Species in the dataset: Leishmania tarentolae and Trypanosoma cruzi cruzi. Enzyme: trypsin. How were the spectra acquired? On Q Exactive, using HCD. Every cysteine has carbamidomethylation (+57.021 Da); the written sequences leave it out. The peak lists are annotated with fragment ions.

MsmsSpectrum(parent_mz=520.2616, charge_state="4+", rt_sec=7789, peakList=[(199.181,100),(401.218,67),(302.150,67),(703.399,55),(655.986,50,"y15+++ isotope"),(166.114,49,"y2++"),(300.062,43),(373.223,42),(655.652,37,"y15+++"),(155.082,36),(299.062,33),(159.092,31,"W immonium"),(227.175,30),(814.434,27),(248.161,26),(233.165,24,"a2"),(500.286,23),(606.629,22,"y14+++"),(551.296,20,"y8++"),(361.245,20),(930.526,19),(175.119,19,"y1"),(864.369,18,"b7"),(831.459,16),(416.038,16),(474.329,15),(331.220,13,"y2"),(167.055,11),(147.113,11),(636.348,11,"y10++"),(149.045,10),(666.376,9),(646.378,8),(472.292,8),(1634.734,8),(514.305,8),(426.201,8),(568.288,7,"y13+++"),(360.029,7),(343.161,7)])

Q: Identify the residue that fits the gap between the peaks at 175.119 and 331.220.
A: The step is 156.101; arginine (R) has residue mass 156.101 and matches it.

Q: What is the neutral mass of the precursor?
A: Result 2077.017 Da; calc: (m/z − 1.00728) × 4.

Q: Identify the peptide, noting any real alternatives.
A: LFDRCDGLWQELVDRR, 0.99

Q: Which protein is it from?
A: Pentacotripeptide-repeat region of PRORP domain-containing protein (LtaPh_2904451, A0A640KL19, Leishmania tarentolae), residues 282 to 297.